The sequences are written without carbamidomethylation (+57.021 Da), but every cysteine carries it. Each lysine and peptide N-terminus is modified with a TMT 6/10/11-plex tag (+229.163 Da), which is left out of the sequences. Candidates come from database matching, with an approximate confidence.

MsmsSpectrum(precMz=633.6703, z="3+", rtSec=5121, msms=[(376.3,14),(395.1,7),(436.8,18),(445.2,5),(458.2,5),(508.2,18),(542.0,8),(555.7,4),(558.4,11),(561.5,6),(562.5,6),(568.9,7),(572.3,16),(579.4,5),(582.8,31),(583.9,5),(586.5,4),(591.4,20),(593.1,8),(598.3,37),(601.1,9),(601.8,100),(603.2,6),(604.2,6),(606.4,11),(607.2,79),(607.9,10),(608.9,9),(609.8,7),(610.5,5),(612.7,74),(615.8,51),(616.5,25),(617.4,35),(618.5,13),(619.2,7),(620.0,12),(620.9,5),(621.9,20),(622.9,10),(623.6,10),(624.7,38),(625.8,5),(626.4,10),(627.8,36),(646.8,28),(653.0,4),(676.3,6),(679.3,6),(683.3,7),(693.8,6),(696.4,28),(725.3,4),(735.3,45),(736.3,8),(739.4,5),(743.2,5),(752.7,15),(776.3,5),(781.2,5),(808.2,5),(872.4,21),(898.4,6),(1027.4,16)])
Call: TLQYYEHQVIGYR, confident, 99%
Modified residues: only the fixed ones
Monoisotopic mass: 1897.9889 Da
Error: +0.1 ppm
Explained intensity: 35%
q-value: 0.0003
Protein match: Guanylate cyclase soluble subunit alpha-2 (Gucy1a2, F8VQK3)
Organism: Mus musculus
Measured neutral mass: 1897.989 Da
Residues whose order the peaks leave open: T1-Q3, H7-Q8, G11-R13
Annotated peaks:
y3 395.1
y4 508.2
y5 607.2
y7 872.4
y7++ 436.8
b3 572.3
b5 898.4
b6 1027.4
b8++ 646.8
b9++ 696.4
b10++ 752.7
y9++ or b7++ 582.8
y6 or b4 735.3
p-H2O+++ 627.8

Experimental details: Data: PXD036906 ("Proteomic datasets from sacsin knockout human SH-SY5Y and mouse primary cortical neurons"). Species of origin: Mus musculus. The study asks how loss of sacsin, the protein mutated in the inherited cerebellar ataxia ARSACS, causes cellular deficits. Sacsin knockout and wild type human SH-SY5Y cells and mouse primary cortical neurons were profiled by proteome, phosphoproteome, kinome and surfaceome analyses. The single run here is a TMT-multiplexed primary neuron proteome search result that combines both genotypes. Cleaved with trypsin. The spectra were recorded with CID fragmentation. Low-resolution MS/MS; allow 0.5 m/z on fragment masses.